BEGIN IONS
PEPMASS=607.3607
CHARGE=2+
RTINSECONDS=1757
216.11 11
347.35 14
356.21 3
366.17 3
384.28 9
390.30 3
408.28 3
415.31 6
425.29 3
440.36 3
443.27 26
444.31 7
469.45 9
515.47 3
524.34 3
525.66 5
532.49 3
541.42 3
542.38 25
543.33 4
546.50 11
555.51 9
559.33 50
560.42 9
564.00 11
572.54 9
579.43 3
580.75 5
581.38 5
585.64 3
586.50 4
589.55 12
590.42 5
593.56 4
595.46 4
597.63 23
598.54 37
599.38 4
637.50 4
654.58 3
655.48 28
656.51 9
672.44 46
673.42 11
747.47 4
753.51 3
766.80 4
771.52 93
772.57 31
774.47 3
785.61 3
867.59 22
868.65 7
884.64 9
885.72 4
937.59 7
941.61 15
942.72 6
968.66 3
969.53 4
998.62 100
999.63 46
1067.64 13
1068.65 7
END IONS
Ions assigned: b2 = 216.11; y3 = 347.35; a5 = 415.31; b5-H2O = 425.29; b5 = 443.27; b6-H2O = 524.34; y5-H2O = 541.42; b6 = 542.38; b6 13C = 543.33; y5 = 559.33; y5 13C = 560.42; y11++ = 564.00; parent-H2O++ = 598.54; b7-H2O = 637.50; b7 = 655.48; b7 13C = 656.51; y6 = 672.44; y6 13C = 673.42; y7-H2O = 753.51; y7 = 771.52; y7 13C = 772.57; b9 = 867.59; b9 13C = 868.65; y8 = 884.64; y8 13C = 885.72; y9 = 941.61; y9 13C = 942.72; b10 = 968.66; y10 = 998.62; y10 13C = 999.63; b11 = 1067.64; b11 13C = 1068.65
Candidates, best first:
1. SKGGIVLPDTVK: 99%
Modifications: none; Elemental formula: C54H96N14O17; Theoretical neutral mass: 1212.7078 Da; Explained intensity: 78%; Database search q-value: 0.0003; Precursor neutral mass: 1212.707 Da; Order not shown by the fragments: P8-D9

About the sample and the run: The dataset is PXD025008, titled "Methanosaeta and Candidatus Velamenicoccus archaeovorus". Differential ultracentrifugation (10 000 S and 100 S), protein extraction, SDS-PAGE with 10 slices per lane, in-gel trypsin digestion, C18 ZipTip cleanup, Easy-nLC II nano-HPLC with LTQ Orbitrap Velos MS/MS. Experimental condition: run type: fraction series; organism: Methanosaeta and Candidatus Velamenicoccus archaeovorus (enrichment culture); material: cells; medium: methanogenic medium with limonene as carbon source; fraction: gel slice 10. Digestion: trypsin. Fragment spectra were generated by CID and measured on LTQ Orbitrap Velos. Fragment tolerance: 0.5 m/z.